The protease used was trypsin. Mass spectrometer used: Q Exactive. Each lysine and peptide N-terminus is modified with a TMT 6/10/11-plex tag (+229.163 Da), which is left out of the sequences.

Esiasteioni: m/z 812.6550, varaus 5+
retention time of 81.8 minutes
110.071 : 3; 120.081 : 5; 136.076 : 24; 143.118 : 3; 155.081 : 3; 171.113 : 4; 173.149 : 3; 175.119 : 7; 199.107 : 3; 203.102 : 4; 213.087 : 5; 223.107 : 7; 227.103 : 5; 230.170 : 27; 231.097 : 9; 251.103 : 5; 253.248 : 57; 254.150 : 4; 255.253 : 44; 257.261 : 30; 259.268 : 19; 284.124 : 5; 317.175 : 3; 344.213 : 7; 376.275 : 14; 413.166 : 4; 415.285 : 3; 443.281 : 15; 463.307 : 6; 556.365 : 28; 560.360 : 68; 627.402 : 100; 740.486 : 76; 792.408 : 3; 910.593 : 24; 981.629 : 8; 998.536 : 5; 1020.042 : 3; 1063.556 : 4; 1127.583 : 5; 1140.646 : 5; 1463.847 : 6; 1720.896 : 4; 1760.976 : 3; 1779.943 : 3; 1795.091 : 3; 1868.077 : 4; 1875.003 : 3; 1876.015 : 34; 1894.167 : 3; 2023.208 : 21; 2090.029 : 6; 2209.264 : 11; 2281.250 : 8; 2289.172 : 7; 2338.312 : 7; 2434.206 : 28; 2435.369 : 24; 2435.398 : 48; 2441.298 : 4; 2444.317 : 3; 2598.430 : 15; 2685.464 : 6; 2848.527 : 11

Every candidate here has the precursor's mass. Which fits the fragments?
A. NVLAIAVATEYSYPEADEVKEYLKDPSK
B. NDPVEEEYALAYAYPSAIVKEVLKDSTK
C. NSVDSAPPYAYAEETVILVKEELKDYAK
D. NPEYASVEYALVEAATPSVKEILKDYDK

Best fit: A
The b and y ions that match come to 19 for A, 2 for B, 3 for C and 2 for D.

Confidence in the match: 99%
Assigned peaks:
m/z 627.402: b4+
m/z 740.486: b5+
m/z 560.360: y3+
m/z 556.365: b3+
m/z 230.170: whole tag
m/z 136.076: imm(Y)
m/z 2435.369: y15+
m/z 910.593: b7+
m/z 2023.208: y11+
m/z 2598.430: y16+
m/z 443.281: b2+
m/z 376.275: y1+
m/z 2848.527: y18+
m/z 2209.264: y13+
m/z 231.097: internal TE
m/z 981.629: b8+
m/z 223.107: internal YS-CO
m/z 2338.312: y14+
m/z 344.213: b1+
m/z 463.307: y2+
m/z 2685.464: y17+
m/z 227.103: internal PE
m/z 251.103: internal YS
m/z 213.087: internal DP
m/z 171.113: internal AV
m/z 413.166: internal PEAD
m/z 203.102: internal TE-CO
m/z 199.107: internal PE-CO
m/z 415.285: a2+
m/z 143.118: internal AV-CO
m/z 1894.167: y10+
m/z 1795.091: y9+